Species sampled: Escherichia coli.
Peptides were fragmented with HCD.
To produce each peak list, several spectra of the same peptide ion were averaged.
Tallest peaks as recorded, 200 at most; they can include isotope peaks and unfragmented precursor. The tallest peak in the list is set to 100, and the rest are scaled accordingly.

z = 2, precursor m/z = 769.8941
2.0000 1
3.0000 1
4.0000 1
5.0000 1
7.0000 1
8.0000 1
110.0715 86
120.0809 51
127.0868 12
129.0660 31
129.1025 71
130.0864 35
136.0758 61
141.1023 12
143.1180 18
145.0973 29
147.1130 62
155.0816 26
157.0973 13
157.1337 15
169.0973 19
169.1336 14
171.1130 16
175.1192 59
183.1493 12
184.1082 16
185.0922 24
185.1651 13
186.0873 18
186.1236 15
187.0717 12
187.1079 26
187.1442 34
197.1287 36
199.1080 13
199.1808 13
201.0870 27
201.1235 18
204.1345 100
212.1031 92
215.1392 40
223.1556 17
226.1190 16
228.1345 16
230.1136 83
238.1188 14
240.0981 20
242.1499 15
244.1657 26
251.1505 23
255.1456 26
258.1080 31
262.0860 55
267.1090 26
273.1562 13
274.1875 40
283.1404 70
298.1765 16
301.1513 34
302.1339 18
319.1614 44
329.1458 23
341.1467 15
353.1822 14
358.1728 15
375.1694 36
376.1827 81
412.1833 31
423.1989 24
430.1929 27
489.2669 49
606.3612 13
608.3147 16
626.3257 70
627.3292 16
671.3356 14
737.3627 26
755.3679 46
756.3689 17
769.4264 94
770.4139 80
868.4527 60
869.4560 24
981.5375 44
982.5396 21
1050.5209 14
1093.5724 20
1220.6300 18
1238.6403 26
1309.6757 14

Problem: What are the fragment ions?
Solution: 147.1130: y1; 204.1345: y2; 319.1614: y3; 376.1827: y4; 489.2669: y5; 626.3257: y6; 755.3679: y7; 868.4527: y8; 981.5375: y9; 1238.6403: y11; 1309.6757: y12; 129.0660: b2; 230.1136: b3; 301.1513: b4; 430.1929: b5; 671.3356: b7; 1050.5209: b10; 1220.6300: b12; 129.1025: y1-H2O; 130.0864: y1-NH3; 186.1236: y2-H2O; 187.1079: y2-NH3; 302.1339: y3-NH3; 358.1728: y4-H2O; 737.3627: y7-H2O; 212.1031: b3-H2O; 283.1404: b4-H2O; 412.1833: b5-H2O; 273.1562: a4; 143.1180: int LG-CO; 171.1130: int LG; 201.0870: int AE; 223.1556: int HL-CO; 240.0981: int EQ-H2O; 242.1499: int QL; 251.1505: int HL; 258.1080: int EQ; 267.1090: int EH; 329.1458: int AEQ; 423.1989: int HLGN[Deamidated]; 110.0715: immonium H; 627.3292: y6 13C; 756.3689: y7 13C; 869.4560: y8 13C; 982.5396: y9 13C

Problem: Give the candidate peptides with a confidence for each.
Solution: GATAEQLLEHLGN[Deamidated]GK
Reliability: 0.99

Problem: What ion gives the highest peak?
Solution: The peak at m/z 204.1345 is y2: the last 2 residues (GK), charge 1+.

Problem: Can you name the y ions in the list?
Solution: y1, y2, y3, y4, y5, y6, y7, y8, y9, y11 and y12.

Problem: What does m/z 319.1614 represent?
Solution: m/z 319.1614 is y3: the last 3 residues (NGK), charge 1+.

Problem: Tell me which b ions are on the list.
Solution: b2, b3, b4, b5, b7, b10 and b12.